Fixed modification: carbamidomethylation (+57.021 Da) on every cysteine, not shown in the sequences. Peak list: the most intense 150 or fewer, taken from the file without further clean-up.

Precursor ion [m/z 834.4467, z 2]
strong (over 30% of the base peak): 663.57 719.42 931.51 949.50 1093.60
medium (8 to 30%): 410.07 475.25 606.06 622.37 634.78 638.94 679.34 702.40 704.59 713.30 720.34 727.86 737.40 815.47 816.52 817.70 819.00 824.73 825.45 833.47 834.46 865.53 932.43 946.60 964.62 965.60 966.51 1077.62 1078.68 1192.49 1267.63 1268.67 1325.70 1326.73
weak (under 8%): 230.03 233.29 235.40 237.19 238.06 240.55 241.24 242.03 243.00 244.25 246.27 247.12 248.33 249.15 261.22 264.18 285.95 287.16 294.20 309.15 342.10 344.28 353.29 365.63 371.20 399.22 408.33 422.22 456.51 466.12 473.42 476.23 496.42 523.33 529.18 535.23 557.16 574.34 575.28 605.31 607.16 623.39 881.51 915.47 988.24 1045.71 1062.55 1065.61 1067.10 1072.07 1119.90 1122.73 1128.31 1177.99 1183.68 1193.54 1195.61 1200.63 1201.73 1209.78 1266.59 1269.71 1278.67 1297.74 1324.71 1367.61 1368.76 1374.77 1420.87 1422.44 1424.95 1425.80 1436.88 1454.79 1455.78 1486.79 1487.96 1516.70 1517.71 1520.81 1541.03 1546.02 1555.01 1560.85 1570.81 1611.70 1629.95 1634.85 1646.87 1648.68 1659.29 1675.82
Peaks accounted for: 294.20: y2, 408.33: y3, 523.33: y4, 622.37: y5, 719.42: y6, 946.60: y8, 1093.60: y9, 1297.74: y11, 713.30: y12^2, 371.20: b3, 575.28: b5, 949.50: b8, 605.31: y5-NH3, 702.40: y6-NH3, 815.47: y7-NH3, 353.29: b3-H2O, 410.07: b4-H2O, 931.51: b8-H2O, 825.45: precursor-H2O^2, 623.39: y5+i, 720.34: y6+i
Ranked matches:
1. EIQGFFNIPVDNLR[Label:13C(6)] - high
Formula: C70[13C]6H116N20O22; Error: +0.8 ppm; Explained intensity: 37%; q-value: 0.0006; From protein: Phosphoribosyl pyrophosphate synthase-associated protein 2 (PRPSAP2, O60256); Measured neutral mass: 1666.879 Da; Residues whose order the peaks leave open: E1-I2, G4-F5, N7-I8, L13-R14

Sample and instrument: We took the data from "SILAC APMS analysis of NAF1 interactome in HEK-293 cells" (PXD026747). This sample is of Homo sapiens origin. Sample details: strain: Flp-In T-REx 293; material: cells; time: 3 h induction. Proteins were cut into peptides with trypsin. Measurements were performed with LTQ Orbitrap Elite as the instrument. MS2 resolution: low (0.5 m/z tolerance).